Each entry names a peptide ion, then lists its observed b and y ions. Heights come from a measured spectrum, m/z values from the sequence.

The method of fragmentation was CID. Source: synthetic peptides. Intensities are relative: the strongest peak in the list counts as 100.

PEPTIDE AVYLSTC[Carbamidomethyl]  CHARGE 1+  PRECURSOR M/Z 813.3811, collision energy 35
280.096 13 y2
334.176 53 b3
367.128 25 y3
447.260 100 b4
480.212 38 y4
534.292 76 b5
635.340 59 b6
643.276 88 y5

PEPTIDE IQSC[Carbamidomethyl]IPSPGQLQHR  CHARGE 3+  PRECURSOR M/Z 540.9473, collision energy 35
242.150 10 b2
329.182 2 b3
418.230 4 y7 2+
510.273 12 y9 2+
566.815 4 y10 2+
602.297 2 b5
646.830 11 y11 2+
681.379 9 y5
690.346 100 y12 2+
754.375 3 y13 2+
835.453 2 y7
1019.538 2 y9

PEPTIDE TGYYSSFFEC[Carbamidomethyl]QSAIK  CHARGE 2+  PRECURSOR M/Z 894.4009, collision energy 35
260.197 2 y2
322.140 11 b3
331.234 6 y3
418.266 16 y4
485.203 11 b4
546.325 12 y5
572.235 6 b5
652.303 2 y11 2+
659.267 7 b6
706.355 47 y6
733.835 20 y12 2+
806.336 22 b7
815.366 25 y13 2+
835.398 76 y7
843.877 1 y14 2+
953.404 12 b8
982.466 100 y8
1082.447 16 b9
1129.535 53 y9
1216.567 61 y10
1242.477 8 b10
1303.599 80 y11
1370.536 14 b11
1457.568 10 b12
1466.662 19 y12
1528.605 9 b13
1641.689 32 b14

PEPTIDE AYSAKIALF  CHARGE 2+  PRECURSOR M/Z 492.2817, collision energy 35
166.086 27 y1
235.108 35 b2
279.170 13 y2
322.140 8 b3
350.207 2 y3
375.231 6 y7 2+
393.177 3 b4
409.742 8 b8 2+
456.763 4 y8 2+
463.292 5 y4
521.272 5 b5
591.386 8 y5
634.356 5 b6
662.424 11 y6
705.393 17 b7
749.456 100 y7
818.477 58 b8

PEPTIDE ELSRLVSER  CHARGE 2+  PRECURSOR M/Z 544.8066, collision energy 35
175.119 29 y1
243.134 2 b2
304.162 4 y2
380.227 4 y6 2+
391.194 31 y3
423.743 9 y7 2+
480.285 100 y8 2+
486.267 10 b4
490.262 28 y4
599.351 5 b5
603.346 36 y5
698.420 15 b6
785.452 10 b7
914.494 47 b8
959.563 19 y8

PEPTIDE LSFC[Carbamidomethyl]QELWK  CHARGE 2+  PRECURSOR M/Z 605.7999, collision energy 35
201.123 4 b2
288.163 2 y4 2+
333.192 17 y2
432.208 3 y6 2+
446.276 9 y3
505.742 100 y7 2+
508.222 4 b4
549.258 13 y8 2+
575.319 10 y4
636.281 2 b5
703.377 19 y5
765.324 4 b6
863.408 28 y6
878.408 7 b7
1010.476 31 y7
1064.487 10 b8
1097.508 11 y8

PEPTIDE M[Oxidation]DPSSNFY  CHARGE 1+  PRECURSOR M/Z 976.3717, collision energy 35
360.122 1 b3
447.154 3 b4
530.225 1 y4
534.186 5 b5
648.229 17 b6
714.309 73 y6
795.298 100 b7

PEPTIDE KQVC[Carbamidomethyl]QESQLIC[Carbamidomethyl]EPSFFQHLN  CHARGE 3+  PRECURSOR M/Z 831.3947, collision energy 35
356.229 3 b3
383.204 7 y3
387.184 2 b6 2+
403.203 2 y6 2+
494.729 5 b8 2+
495.246 35 y8 2+
511.262 4 y4
516.260 5 b4
551.271 24 b9 2+
559.767 5 y9 2+
607.814 32 b10 2+
639.782 30 y10 2+
644.318 4 b5
658.331 19 y5
687.829 27 b11 2+
696.324 16 y11 2+
752.350 93 b12 2+
773.361 8 b6
800.877 5 b13 2+
805.399 17 y6
816.896 4 y13 2+
844.393 6 b14 2+
860.393 8 b7
892.431 7 y7
917.927 11 b15 2+
924.933 1 y15 2+
988.452 12 b8
989.484 100 y8
991.461 23 b16 2+
1055.490 24 b17 2+
1068.978 3 y17 2+
1101.536 20 b9
1118.526 23 y9
1124.020 7 b18 2+
1180.562 23 b19 2+
1182.541 2 y19 2+
1214.620 27 b10
1278.557 41 y10
1374.650 5 b11
1391.641 4 y11
1503.693 12 b12
1504.725 9 y12

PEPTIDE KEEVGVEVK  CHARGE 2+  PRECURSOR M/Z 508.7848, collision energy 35
147.113 4 y1
246.181 62 y2
258.145 6 b2
375.224 11 y3
387.187 6 b3
474.292 4 y4
486.256 11 b4
531.314 21 y5
543.277 4 b5
630.382 21 y6
642.346 11 b6
759.425 51 y7
771.388 79 b7
870.457 32 b8
888.467 100 y8

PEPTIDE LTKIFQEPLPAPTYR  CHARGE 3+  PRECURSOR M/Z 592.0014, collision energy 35
268.645 5 y4 2+
343.234 2 b3
352.690 59 y6 2+
430.747 3 b7 2+
439.230 1 y3
457.758 16 y8 2+
479.274 9 b8 2+
522.280 18 y9 2+
536.283 100 y4
584.342 4 b10 2+
586.309 2 y10 2+
603.386 2 b5
607.320 4 y5
619.861 7 b11 2+
659.843 2 y11 2+
704.373 88 y6
716.385 2 y12 2+
731.445 3 b6
780.433 3 y13 2+
817.457 2 y7
860.488 11 b7
914.509 4 y8
957.540 2 b8
1070.625 37 b9

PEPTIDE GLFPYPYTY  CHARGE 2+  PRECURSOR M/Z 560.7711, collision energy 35
171.113 1 b2
182.081 13 y1
283.129 8 y2
318.181 16 b3
415.234 11 b4
446.192 3 y3
543.245 100 y4
578.297 50 b5
706.308 11 y5
803.361 37 y6
838.413 9 b7
939.461 29 b8
950.429 3 y7